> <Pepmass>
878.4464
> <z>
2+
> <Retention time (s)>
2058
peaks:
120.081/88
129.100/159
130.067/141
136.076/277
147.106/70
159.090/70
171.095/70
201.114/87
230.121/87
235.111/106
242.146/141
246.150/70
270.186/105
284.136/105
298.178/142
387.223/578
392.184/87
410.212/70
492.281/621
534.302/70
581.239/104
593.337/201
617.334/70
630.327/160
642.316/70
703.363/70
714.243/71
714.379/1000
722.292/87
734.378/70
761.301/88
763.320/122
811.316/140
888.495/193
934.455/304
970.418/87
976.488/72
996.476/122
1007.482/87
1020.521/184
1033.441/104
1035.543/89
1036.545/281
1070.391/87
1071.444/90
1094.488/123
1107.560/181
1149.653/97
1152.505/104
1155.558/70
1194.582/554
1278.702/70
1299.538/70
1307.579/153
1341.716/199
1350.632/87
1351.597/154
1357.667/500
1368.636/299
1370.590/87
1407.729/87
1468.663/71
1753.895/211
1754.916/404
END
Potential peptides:
1. GVLQYSSDQALTPFTK selected as M+1: 0.85
2. another sequence or form: 0.15
Mods: none; Molecular formula: C79H123N19O26; Matched intensity: 30%; Backbone bonds with an ion: 7 of 15; Observed mass: 1754.878 Da (M+1 peak); Order taken from the database: G1-L3, D8-L11, P13-K16
Annotated peaks: 120.081 F immonium | 129.100 a2 | 136.076 Y immonium | 270.186 b3 | 492.281 y4 | 593.337 y5 | 630.327 b6-H2O | 888.495 y8-NH3 | 1020.521 y9 | 1107.560 y10 | 1194.582 y11 | 1357.667 y12

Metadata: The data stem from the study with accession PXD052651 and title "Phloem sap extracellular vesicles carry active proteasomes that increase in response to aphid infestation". The origin of the sample is Cucumis melo var. momordica. Sample conditions: material: phloem sap extracellular vesicles. Protease: trypsin. Instrument | TripleTOF 5600.